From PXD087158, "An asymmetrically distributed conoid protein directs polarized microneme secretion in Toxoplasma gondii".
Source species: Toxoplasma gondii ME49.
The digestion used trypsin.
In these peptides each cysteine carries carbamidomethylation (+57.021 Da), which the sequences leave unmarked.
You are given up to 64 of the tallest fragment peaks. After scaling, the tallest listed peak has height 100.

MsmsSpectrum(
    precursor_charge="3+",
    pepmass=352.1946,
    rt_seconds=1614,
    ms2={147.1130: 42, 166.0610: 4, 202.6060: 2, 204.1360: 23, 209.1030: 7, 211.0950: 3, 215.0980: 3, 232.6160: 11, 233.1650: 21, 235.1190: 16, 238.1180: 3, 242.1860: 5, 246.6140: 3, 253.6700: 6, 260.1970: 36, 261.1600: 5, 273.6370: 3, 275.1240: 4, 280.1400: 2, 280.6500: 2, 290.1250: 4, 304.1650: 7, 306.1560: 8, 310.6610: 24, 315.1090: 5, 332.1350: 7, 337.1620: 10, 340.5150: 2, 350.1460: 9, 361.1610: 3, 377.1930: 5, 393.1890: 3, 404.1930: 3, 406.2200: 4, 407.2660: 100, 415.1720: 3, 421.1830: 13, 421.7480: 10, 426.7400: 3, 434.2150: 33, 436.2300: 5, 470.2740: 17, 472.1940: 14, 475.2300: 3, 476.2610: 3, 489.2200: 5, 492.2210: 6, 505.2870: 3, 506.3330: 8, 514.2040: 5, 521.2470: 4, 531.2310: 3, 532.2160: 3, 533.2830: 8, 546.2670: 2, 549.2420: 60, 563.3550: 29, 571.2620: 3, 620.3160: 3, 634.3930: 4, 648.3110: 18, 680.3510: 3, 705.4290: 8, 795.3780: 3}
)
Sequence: DPHAAGVFLK [99%]
Modifications: none | Calculated mass: 1053.5607 Da | Mass error: +1.2 ppm | Share of listed intensity explained: 81% | Bonds covered: 9 of 9 | Protein: HTH La-type RNA-binding domain-containing protein (TGME49_268950, S8G965) | Neutral mass: 1053.562 Da | Residues the ladder does not order: none
Marked peaks: 147.1130 y_1, 204.1360 y_3++, 209.1030 internal HA, 211.0950 b_4++, 233.1650 internal FL-CO, 235.1190 internal PH, 242.1860 y_2-H2O, 246.6140 b_5++, 253.6700 y_4++, 260.1970 y_2, 261.1600 internal FL, 275.1240 b_6++, 280.1400 internal HAA, 304.1650 internal GVF, 306.1560 internal PHA, 332.1350 b_3-H2O, 337.1620 internal HAAG, 350.1460 b_3, 377.1930 internal PHAA, 393.1890 a_4, 407.2660 y_3, 421.1830 b_4, 421.7480 y_8++, 434.2150 internal PHAAG, 470.2740 y_9++, 492.2210 b_5, 506.3330 y_4, 521.2470 a_6, 531.2310 b_6-H2O, 533.2830 internal PHAAGV, 549.2420 b_6, 563.3550 y_5, 620.3160 a_7, 634.3930 y_6, 648.3110 b_7, 705.4290 y_7, 795.3780 b_8